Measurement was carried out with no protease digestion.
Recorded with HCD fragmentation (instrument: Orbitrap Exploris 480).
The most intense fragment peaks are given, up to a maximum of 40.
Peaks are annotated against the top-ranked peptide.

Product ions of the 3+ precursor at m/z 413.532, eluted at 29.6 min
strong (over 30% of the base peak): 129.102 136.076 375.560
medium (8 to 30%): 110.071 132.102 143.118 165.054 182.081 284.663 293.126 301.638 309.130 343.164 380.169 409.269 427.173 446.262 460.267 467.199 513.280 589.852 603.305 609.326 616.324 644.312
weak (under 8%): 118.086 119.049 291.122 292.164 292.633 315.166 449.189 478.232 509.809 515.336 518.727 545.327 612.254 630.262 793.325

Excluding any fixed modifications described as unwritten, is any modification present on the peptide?
No, none to report.

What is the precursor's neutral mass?
The m/z less the proton mass (1.00728), all multiplied by 3, is 1237.574 Da.

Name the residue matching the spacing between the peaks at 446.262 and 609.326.
The residue matching the gap of 163.064 is tyrosine (Y), residue mass 163.063.

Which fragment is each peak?
132.10 [y1]; 446.26 [y4]; 609.33 [y5]; 309.13 [b3]; 380.17 [b4]; 467.20 [b5]; 630.26 [b6]; 793.33 [b7]; 518.73 [b9^2]; 291.12 [b3-18]; 449.19 [b5-18]; 612.25 [b6-18]; 292.16 [int. YK]; 315.17 [int. KDA]; 478.23 [int. YKDA]; 110.07 [immonium H]; 136.08 [immonium Y]

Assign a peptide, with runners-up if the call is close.
1. GNHASYYKDAL (99%)

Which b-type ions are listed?
b3, b4, b5, b6, b7 and b9.

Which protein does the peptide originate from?
26S proteasome non-ATPase regulatory subunit 13 (PSMD13, Q9UNM6, Homo sapiens), residues 167 to 177.

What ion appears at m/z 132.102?
At m/z 132.102: y1, corresponding to the last residue (L), charge 1+.